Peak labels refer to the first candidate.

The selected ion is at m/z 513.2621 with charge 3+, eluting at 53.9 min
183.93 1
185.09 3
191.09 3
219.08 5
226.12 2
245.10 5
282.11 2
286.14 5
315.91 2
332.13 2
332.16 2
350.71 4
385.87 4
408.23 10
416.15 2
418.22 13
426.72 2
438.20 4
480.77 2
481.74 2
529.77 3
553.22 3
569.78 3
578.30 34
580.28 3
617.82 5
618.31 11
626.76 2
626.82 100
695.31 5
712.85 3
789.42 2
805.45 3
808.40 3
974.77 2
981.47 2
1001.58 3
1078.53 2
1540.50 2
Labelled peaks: 350.71 = y6++; 408.23 = y7++; 529.77 = y9++; 578.30 = y10++; 626.82 = y11++; 418.22 = y11+++; 712.85 = y13++; 286.14 = b3; 569.78 = y10-NH3++; 617.82 = y11-H2O++; 618.31 = y11-NH3++; 226.12 = int PQ; 438.20 = int DPPQ; 553.22 = int PPQDD
Assignment: LGDPPQDDRNIAAR (very likely, 90%)
PTMs: none | Theoretical neutral mass: 1536.7645 Da | Precursor error: +0.0 ppm | Neutral mass: 1536.764 Da

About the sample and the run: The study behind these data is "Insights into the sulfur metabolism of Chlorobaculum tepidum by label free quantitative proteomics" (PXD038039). This one is from Chlorobaculum tepidum TLS. Sample details: material: whole cell lysate; time: 20 hours post incubation. The proteins had been digested by trypsin. Ions fragmented via HCD.